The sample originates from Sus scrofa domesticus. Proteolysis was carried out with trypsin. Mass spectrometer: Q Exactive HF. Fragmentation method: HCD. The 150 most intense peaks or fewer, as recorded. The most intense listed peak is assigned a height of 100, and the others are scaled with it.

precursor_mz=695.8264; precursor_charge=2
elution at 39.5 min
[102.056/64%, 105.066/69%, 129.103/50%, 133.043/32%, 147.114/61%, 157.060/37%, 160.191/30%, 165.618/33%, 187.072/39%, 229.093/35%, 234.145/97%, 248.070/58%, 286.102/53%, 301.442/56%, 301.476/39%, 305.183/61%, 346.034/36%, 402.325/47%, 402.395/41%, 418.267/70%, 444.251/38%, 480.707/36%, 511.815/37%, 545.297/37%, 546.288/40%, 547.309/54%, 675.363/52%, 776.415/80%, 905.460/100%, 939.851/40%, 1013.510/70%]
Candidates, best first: {"GGGGEQETQELASK": 0.99}
Modified residues: none; Chemical formula: C55H91N17O25; Precursor error: +0.8 ppm; Explained intensity: 46%; Bonds covered: 9 of 13; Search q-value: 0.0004
Peak assignments: 102.056: imm(E) | 129.103: y(1)-H2O | 147.114: y(1) | 229.093: b(4) | 234.145: y(2) | 305.183: y(3) | 418.267: y(4) | 547.309: y(5) | 675.363: y(6) | 776.415: y(7) | 905.460: y(8)